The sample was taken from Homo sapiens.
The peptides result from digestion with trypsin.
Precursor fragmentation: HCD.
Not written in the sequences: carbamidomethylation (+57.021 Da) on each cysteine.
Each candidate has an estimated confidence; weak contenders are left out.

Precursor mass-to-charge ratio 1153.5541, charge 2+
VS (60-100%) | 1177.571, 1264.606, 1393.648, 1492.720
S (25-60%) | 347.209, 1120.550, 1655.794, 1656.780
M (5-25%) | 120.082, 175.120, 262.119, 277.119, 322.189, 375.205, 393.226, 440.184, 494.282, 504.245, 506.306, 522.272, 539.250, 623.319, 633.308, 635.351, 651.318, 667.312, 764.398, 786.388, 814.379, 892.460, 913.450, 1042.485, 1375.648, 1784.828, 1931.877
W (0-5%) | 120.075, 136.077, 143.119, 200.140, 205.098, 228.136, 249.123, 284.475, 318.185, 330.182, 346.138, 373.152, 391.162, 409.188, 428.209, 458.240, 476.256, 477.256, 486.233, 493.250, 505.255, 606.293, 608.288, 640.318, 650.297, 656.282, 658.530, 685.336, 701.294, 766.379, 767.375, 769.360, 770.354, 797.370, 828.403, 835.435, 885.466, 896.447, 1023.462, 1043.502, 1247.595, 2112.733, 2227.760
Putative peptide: FGGIFEYVESGPMGAEELAFR
Reliability: 0.99
Modified residues: none
Theoretical neutral mass: 2305.0725 Da
Explained intensity: 82%
Cleavages seen: 18 of 20
From protein: Glutamate receptor ionotropic, kainate 2 (GRIK2, Q13002)
Residues: 38-58
Measured neutral mass: 2305.094 Da
Fragment annotation: 120.082 [immonium F] | 136.077 [immonium Y] | 175.120 [y1] | 205.098 [b2] | 228.136 [internal-GGI] | 249.123 [internal-FE-CO] | 262.119 [b3] | 277.119 [internal-FE] | 318.185 [internal-GIF] | 322.189 [y2] | 347.209 [a4] | 375.205 [b4] | 393.226 [y3] | 440.184 [internal-FEY] | 494.282 [a5] | 506.306 [y4] | 522.272 [b5] | 539.250 [internal-FEYV] | 623.319 [a6] | 633.308 [b6-H2O] | 635.351 [y5] | 651.318 [b6] | 764.398 [y6] | 786.388 [a7] | 814.379 [b7] | 828.403 [y15^2] | 835.435 [y7] | 892.460 [y8] | 913.450 [b8] | 1042.485 [b9] | 1120.550 [y10] | 1177.571 [y11] | 1264.606 [y12] | 1375.648 [y13-H2O] | 1393.648 [y13] | 1492.720 [y14] | 1655.794 [y15] | 1784.828 [y16] | 1931.877 [y17]